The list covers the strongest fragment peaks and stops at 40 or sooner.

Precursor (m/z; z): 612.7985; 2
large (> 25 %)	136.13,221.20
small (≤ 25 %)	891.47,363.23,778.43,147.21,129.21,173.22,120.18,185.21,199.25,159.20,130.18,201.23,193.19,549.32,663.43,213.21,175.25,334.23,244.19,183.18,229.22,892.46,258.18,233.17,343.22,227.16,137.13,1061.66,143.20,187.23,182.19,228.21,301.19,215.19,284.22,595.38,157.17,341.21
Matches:
* YGIIDNWSEK | 99%
Modifications: none | Monoisotopic mass: 1223.5823 Da | Intensity explained: 38% | Protein's organism: Apis mellifera
Marked peaks: 129.21 y1-H2O | 147.21 y1 | 159.20 immonium W | 193.19 a2 | 221.20 b2 | 258.18 y2-H2O | 334.23 b3 | 363.23 y3 | 549.32 y4 | 663.43 y5 | 778.43 y6 | 891.47 y7 | 892.46 y7 isotope | 1061.66 y9

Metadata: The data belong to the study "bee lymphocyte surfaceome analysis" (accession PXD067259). The sample analysed here came from Apis mellifera. Sample conditions: material: hemocytes; extract: cell-surface tryptic shaving peptides. Protein cleavage by trypsin. The instrument in this experiment was Orbitrap Exploris 240; ions were fragmented by HCD. MS2 resolution: low (0.5 m/z tolerance).